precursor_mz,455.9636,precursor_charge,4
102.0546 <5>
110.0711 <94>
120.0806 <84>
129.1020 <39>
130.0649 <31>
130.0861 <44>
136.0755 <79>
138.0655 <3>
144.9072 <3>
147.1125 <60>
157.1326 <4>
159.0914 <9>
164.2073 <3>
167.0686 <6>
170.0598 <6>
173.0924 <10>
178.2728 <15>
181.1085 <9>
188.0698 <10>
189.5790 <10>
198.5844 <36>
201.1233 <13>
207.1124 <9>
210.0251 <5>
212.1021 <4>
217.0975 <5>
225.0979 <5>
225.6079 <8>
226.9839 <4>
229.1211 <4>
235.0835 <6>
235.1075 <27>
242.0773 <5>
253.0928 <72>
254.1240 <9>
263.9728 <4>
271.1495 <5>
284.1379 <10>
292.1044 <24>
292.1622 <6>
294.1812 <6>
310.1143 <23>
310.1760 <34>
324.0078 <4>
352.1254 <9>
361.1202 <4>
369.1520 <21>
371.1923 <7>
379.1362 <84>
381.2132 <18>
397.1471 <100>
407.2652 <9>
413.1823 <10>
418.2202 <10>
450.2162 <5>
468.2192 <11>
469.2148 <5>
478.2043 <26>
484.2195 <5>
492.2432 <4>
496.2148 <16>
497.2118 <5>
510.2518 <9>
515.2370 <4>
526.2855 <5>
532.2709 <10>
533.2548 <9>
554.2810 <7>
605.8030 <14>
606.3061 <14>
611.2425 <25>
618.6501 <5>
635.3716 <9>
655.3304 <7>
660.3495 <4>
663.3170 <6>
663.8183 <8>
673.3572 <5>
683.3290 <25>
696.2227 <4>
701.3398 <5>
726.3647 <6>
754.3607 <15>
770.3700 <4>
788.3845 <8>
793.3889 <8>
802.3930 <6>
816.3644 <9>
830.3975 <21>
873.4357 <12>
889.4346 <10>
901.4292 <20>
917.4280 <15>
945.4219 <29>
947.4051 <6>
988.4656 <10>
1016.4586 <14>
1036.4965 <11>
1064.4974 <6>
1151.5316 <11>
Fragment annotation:
* 147.1125 = y1 +K
* 310.1760 = y2 +Y
* 381.2132 = y3 +A
* 510.2518 = y4 +E
* 793.3889 = y6 +PW
* 532.2709 = y8++ +NR
* 605.8030 = y9++ +F
* 663.3170 = y10++ +D
* 253.0928 = b2 +HD
* 310.1143 = b3 +G
* 397.1471 = b4 +S
* 496.2148 = b5 +V
* 611.2425 = b6 +D
* 129.1020 = y1-H2O
* 130.0861 = y1-NH3
* 492.2432 = y4-H2O
* 235.0835 = b2-H2O
* 292.1044 = b3-H2O
* 379.1362 = b4-H2O
* 478.2043 = b5-H2O
* 225.0979 = a2
* 369.1520 = a4
* 468.2192 = a5
* 207.1124 = int AY-CO
* 235.1075 = int AY
* 271.1495 = int NR
* 284.1379 = int PW
* 413.1823 = int PWE
* 418.2202 = int FNR
* 484.2195 = int PWEA
* 554.2810 = int NRPW
* 102.0546 = imm(E)
* 110.0711 = imm(H)
* 120.0806 = imm(F)
* 136.0755 = imm(Y)
* 159.0914 = imm(W)
* 606.3061 = y9++ M+1
* 663.8183 = y10++ M+1
Assignment: HDGSVDFNRPWEAYK (prob. 0.99)
Mods: none | Precursor mass error: -1.4 ppm | Explained intensity: 65% | Backbone bonds with an ion: 11 of 14 | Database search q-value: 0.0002 | Source protein: Angiopoietin-related protein 4 (ANGPTL4, Q9BY76) | Protein positions: 231-245 | Neutral mass: 1819.825 Da | Stretches of unproven order: H1-D2, N8-R9, P10-W11

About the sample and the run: The origin of the sample is Homo sapiens. Sample details: material: conditioned medium; strain: follower subpopulation. The peptides result from digestion with trypsin. The mass spectrometer used was Thermo Orbitrap Fusion Lumos Tribrid, with HCD as the fragmentation method.